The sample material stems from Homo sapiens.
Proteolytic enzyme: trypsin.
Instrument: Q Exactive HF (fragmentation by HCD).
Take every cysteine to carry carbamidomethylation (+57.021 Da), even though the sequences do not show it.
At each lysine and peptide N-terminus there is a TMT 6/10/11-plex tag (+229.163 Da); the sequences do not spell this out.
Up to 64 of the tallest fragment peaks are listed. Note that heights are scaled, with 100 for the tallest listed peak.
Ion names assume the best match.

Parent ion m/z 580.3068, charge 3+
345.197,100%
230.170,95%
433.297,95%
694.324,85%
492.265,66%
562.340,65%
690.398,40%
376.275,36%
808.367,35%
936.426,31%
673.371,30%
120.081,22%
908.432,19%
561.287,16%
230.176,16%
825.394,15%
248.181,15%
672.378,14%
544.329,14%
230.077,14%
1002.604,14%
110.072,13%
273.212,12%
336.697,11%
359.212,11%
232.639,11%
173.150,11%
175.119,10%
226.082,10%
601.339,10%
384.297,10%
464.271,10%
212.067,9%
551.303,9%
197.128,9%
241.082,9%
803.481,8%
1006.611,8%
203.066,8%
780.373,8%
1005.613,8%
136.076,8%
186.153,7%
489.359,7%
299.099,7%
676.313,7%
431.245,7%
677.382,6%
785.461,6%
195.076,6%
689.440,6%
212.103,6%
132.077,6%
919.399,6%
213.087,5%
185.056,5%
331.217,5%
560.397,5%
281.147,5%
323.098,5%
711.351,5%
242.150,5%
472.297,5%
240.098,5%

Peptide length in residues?
A total of 11 residues.

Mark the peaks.
m/z 376.275: y1 +K
m/z 433.297: y2 +G
m/z 562.340: y3 +E
m/z 690.398: y4 +Q
m/z 803.481: y5 +L
m/z 345.197: b1 +N[Deamidated]
m/z 492.265: b2 +F
m/z 694.324: b4 +SD
m/z 808.367: b5 +N
m/z 936.426: b6 +Q
m/z 544.329: y3-H2O
m/z 673.371: y4-NH3
m/z 336.697: y4-H2O^2
m/z 561.287: b3-H2O
m/z 676.313: b4-H2O
m/z 919.399: b6-NH3
m/z 464.271: a2
m/z 551.303: a3
m/z 780.373: a5
m/z 908.432: a6
m/z 185.056: internal SD-H2O
m/z 203.066: internal SD
m/z 230.077: internal DN
m/z 242.150: internal QL
m/z 120.081: F immonium
m/z 230.170: tag ion

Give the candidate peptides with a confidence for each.
  N[Deamidated]FSDNQLQEGK | 0.99

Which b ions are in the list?
b1, b2, b4, b5 and b6.

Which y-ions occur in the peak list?
y1, y2, y3, y4 and y5.